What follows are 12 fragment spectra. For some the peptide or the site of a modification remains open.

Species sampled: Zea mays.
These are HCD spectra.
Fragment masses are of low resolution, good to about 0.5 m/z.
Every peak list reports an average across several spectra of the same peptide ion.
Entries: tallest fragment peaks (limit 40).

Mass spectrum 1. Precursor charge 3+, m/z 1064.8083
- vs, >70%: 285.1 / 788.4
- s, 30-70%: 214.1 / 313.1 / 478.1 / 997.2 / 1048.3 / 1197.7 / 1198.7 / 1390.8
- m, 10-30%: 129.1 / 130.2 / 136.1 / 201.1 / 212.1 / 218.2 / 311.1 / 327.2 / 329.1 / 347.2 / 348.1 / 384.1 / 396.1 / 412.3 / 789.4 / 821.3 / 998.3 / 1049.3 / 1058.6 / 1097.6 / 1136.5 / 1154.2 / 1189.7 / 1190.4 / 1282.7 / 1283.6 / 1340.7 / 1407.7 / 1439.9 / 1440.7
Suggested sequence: VGGVVTN(+0.98)WALVSMN(+0.98)HDTQSC(+57.02)MDPNVMEAK, less likely / VGGVVTN(+0.98)WALVSMNHDTQ(+0.98)SC(+57.02)MDPNVMEAK, less likely / VGGVVTN(+0.98)WALVSMNHDTQSC(+57.02)MDPN(+0.98)VMEAK, less likely
Marked peaks under the best match:
ion	m/z
y2	218.2
y3	347.2
y4	478.1
y7	788.4
y18 2+	1048.3
y20 2+	1154.2
y23 2+	1340.7
y24 2+	1390.8
y25 2+	1440.7
b3	214.1
b4	313.1
b5	412.3
b11	1097.6
y2-NH3	201.1
y3-H2O	329.1
b21-H2O 2+	1136.5
a4	285.1
a5	384.1
a2 or y1-H2O	129.1
y7 isotope	789.4

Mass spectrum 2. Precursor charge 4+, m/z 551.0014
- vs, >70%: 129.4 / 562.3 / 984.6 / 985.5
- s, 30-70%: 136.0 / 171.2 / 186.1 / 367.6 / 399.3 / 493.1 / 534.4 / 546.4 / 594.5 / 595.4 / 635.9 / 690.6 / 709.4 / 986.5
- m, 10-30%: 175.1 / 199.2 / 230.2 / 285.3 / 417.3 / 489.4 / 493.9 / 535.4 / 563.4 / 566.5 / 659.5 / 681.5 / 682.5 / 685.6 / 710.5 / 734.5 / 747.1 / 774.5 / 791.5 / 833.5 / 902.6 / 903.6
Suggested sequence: RGANYFIC(+57.02)SFPGHC(+57.02)QAGMK, almost certain
Theoretical neutral mass: 2199.9765 Da
Marked peaks:
ion	m/z
y5	534.4
y9 2+	493.1
y12 2+	690.6
y13 2+	747.1
b3	285.3
b4	399.3
b5	562.3
b6	709.4
a2	186.1
y12-H2O 2+ or a6	681.5
immonium Y	136.0
b5 isotope	563.4
b6 isotope	710.5

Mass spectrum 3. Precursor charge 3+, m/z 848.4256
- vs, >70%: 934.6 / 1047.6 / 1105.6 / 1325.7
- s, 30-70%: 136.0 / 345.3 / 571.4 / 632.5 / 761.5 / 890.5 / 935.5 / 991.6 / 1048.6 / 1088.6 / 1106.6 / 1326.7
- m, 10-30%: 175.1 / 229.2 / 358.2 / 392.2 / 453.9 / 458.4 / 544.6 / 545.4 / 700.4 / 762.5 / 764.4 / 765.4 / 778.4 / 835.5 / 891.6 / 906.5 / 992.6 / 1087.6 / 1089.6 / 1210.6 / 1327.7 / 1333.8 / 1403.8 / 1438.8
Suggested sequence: SEIRYEGVLYDINTEESSIGLR, almost certain
Theoretical neutral mass: 2542.2551 Da
Marked peaks:
ion	m/z
y1	175.1
y3	345.3
y4	458.4
y5	545.4
y6	632.5
y7	761.5
y8	890.5
y9	991.6
y10	1105.6
y12	1333.8
b6	778.4
b7	835.5
b8	934.6
b9	1047.6
b10	1210.6
b11	1325.7
b12	1438.8
y10-H2O	1087.6
y10-NH3	1088.6
a8	906.5
immonium Y	136.0
y7 isotope	762.5
y8 isotope	891.6
b8 isotope	935.5
y9 isotope	992.6
b9 isotope	1048.6
y10-NH3 isotope	1089.6
y10 isotope	1106.6
b11 isotope	1326.7

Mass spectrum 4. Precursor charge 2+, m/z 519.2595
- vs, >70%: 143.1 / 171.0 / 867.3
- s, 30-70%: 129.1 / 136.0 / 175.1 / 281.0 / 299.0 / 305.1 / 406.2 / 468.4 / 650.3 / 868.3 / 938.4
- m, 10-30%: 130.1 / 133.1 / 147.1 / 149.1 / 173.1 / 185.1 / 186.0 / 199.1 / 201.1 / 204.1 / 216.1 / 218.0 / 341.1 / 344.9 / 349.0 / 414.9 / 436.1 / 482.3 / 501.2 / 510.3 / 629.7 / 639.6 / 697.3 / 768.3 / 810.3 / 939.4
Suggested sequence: VAGC(+57.02)MITTGK, almost certain
Theoretical neutral mass: 1036.5045 Da
Marked peaks:
ion	m/z
y1	147.1
y2	204.1
y3	305.1
y4	406.2
y6	650.3
y7	810.3
y8	867.3
y9	938.4
b2	171.0
y1-H2O	129.1
y2-H2O	186.0
b5-H2O	501.2
a2	143.1
prec-H2O 2+	510.3
y8 isotope	868.3
y9 isotope	939.4

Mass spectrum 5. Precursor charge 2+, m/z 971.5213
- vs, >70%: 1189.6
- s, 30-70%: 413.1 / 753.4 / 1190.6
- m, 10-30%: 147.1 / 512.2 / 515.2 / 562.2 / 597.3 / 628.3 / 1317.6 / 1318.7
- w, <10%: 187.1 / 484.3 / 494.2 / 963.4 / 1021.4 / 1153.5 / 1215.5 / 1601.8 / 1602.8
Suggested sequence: VPGEELKPAYMVISSPPK, almost certain
Theoretical neutral mass: 1941.0281 Da
Marked peaks:
ion	m/z
y1	147.1
y5	515.2
y6	628.3
y9	1021.4
y11	1189.6
y12	1317.6
b5	512.2
b7	753.4
b11	1215.5
b15	1601.8
b5-H2O	494.2
a5	484.3
a6	597.3
prec-NH3 2+	963.4
y11 isotope	1190.6
y12 isotope	1318.7
b15 isotope	1602.8

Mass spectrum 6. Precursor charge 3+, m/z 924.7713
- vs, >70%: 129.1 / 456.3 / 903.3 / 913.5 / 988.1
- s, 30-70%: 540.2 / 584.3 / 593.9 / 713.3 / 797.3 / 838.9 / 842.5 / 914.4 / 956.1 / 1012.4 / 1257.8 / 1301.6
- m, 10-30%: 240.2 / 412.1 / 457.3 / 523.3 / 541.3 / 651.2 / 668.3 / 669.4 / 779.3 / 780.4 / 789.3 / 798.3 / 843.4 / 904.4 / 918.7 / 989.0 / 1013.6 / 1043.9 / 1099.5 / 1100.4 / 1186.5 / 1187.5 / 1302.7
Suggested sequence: (+42.01)-SKPADQQPSDM(+15.99)Q(+0.98)VDSSVAEEKPAIR, more likely than not / SK(+42.01)PADQQPSDM(+15.99)Q(+0.98)VDSSVAEEKPAIR, less likely
Marked peaks under the best match:
ion	m/z
y4	456.3
y5	584.3
y6	713.3
y7	842.5
y8	913.5
y9	1012.4
y10	1099.5
y11	1186.5
y11 2+	593.9
y12	1301.6
y15 2+	838.9
y23 2+	1257.8
b7	797.3
b2-H2O	240.2
b5-H2O	523.3
b7-H2O	779.3
y12 2+ or b6-H2O	651.2
y19-NH3 2+ or y19-H2O 2+	1043.9
prec-H2O 3+	918.7
y4 isotope	457.3
b7 isotope	798.3
y7 isotope	843.4
y8 isotope	914.4
y9 isotope	1013.6
y11 isotope	1187.5
y12 isotope	1302.7

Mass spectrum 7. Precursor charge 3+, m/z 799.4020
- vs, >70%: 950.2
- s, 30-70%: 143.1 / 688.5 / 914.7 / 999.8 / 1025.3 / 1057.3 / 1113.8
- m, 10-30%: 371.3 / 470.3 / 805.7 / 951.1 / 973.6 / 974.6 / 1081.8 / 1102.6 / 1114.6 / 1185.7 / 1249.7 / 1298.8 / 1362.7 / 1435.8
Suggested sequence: VALDVAEAQHLM(+15.99)EGLDWQGAVK, highly likely
Theoretical neutral mass: 2395.1842 Da
Marked peaks:
ion	m/z
y6	688.5
y9	973.6
y10	1102.6
y11	1249.7
y12	1362.7
y16 2+	914.7
y17 2+	950.2
y18 2+	999.8
y19 2+	1057.3
y20 2+	1113.8
y14-H2O 2+	805.7
a2	143.1
a4	371.3
a5	470.3
y9 isotope	974.6

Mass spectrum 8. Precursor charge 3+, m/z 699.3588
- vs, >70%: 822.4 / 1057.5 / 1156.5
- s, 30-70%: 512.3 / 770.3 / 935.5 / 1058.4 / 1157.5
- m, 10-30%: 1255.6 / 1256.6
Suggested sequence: VNANIGNSAVVSSIEEEVHK, highly likely
Theoretical neutral mass: 2095.0546 Da
Marked peaks:
ion	m/z
y9	1057.5
y10	1156.5
y11	1255.6
y4 or b5	512.3
y6 or b8	770.3
y9 isotope	1058.4
y10 isotope	1157.5
y11 isotope	1256.6

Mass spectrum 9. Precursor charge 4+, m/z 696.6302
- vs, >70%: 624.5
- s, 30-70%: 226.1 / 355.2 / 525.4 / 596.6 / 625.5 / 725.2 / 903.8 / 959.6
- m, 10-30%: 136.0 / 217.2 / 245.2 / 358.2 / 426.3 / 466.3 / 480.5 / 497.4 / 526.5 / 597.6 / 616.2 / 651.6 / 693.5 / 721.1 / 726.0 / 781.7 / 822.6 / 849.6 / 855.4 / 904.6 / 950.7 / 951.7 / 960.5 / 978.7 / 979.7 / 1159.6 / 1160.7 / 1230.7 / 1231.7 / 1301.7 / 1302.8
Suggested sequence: RVVAVVPQEPFLFAASIHENIAYGR, almost certain
Theoretical neutral mass: 2782.4919 Da
Marked peaks:
ion	m/z
y4	466.3
y6	693.5
y7	822.6
y8	959.6
y8 2+	480.5
y10	1159.6
y11	1230.7
y12	1301.7
y12 2+	651.6
y13 2+	725.2
y14 2+	781.7
y15 2+	855.4
y16 2+	903.8
y19 3+	721.1
b3	355.2
b4	426.3
b5	525.4
b6	624.5
b8	849.6
b9	978.7
a5	497.4
a9	950.7
immonium Y	136.0
b5 isotope	526.5
b6 isotope	625.5
y8 isotope	960.5
b9 isotope	979.7
y10 isotope	1160.7
y11 isotope	1231.7
y12 isotope	1302.8

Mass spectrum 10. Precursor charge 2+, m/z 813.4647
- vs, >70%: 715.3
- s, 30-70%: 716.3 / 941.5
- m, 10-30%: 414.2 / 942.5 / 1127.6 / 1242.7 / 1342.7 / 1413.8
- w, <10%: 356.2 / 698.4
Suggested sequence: VLATGGSVLLPVDTAGR, highly likely
Theoretical neutral mass: 1624.9148 Da
Marked peaks:
ion	m/z
y7	715.3
y9	941.5
y11	1127.6
y14	1342.7
y15	1413.8
a5	414.2
y7-NH3 or y15-H2O 2+	698.4
y7 isotope	716.3
y9 isotope	942.5

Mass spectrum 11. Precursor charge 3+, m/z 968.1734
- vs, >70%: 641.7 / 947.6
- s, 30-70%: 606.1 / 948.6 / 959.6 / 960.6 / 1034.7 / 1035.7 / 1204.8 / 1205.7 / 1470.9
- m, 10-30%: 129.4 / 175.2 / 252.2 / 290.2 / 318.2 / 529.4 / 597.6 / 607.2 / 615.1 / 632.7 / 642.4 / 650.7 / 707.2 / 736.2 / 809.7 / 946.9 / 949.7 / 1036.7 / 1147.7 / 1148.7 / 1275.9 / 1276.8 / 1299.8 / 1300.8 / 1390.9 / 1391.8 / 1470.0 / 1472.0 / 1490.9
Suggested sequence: RVWN(+0.98)TSTNPATAIVDAGLSPSYAQLLR, about even / RVWNTSTN(+0.98)PATAIVDAGLSPSYAQLLR, about even
Protein's organism: Zea mays
Marked peaks under the best match:
ion	m/z
y1	175.2
y8	947.6
y9	1034.7
y10	1147.7
y11	1204.8
y12	1275.9
y13	1390.9
b12	1300.8
b13 2+	707.2
y8 isotope	948.6
y10 isotope	1148.7
y11 isotope	1205.7
y13 isotope	1391.8

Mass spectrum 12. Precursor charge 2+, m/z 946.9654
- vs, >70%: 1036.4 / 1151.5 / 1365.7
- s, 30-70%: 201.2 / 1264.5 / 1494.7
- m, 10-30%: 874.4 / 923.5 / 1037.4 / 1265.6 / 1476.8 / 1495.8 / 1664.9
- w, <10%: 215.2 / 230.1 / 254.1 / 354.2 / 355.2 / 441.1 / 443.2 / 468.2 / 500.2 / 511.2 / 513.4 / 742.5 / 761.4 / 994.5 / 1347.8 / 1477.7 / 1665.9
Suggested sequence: VEGLETLDYLDNLQDR, highly likely
Theoretical neutral mass: 1891.9163 Da
Marked peaks:
ion	m/z
y8	1036.4
y9	1151.5
y10	1264.5
y11	1365.7
y12	1494.7
y14	1664.9
b7	742.5
y4-H2O	513.4
y11-H2O	1347.8
y12-H2O	1476.8
b5-NH3	511.2
a2	201.2
a5	500.2
y8 isotope	1037.4
y10 isotope	1265.6
y12 isotope	1495.8
y14 isotope	1665.9